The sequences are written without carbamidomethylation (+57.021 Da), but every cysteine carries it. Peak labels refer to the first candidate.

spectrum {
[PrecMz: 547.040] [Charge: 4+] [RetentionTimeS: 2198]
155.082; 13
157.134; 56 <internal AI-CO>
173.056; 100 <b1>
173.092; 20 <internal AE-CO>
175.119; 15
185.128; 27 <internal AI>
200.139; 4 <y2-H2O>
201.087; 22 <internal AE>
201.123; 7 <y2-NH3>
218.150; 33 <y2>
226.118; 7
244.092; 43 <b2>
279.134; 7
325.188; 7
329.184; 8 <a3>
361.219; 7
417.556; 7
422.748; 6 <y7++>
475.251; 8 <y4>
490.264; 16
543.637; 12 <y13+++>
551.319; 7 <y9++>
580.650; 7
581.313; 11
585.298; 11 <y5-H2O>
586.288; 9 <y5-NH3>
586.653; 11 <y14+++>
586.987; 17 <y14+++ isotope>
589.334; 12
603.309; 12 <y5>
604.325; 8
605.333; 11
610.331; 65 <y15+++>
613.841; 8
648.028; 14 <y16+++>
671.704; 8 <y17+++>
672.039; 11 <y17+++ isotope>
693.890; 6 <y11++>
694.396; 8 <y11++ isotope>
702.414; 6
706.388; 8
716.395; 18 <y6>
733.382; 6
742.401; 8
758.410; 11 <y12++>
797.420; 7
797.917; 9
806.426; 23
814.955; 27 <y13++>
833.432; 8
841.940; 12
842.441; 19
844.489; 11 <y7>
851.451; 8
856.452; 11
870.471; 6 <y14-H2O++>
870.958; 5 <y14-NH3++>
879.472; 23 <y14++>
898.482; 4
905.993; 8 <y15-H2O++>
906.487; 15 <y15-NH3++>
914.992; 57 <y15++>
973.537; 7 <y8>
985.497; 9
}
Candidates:
#1 (carb)-EAIAELEREKEKLQQEAK (99%)
Mods: carbamylation on the N-terminus
Explained intensity: 72%
Bonds covered: 14 of 17
From protein: Plectin (PLEC, Q15149)
Organism: Homo sapiens
Stretches of unproven order: R8-E9, Q15-E16, A17-K18

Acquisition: The specimen is from Homo sapiens. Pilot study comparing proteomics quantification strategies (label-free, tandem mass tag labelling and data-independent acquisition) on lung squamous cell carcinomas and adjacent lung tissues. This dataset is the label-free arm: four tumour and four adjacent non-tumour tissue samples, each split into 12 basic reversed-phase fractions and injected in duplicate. The sample: material: lung tissue; clinical group: lung squamous cell carcinoma tumor; method: label-free LC-MS/MS, Q Exactive, basic reversed-phase fractionation; fraction: bRPLC fraction 09. The protease used was trypsin. Fragmentation by HCD.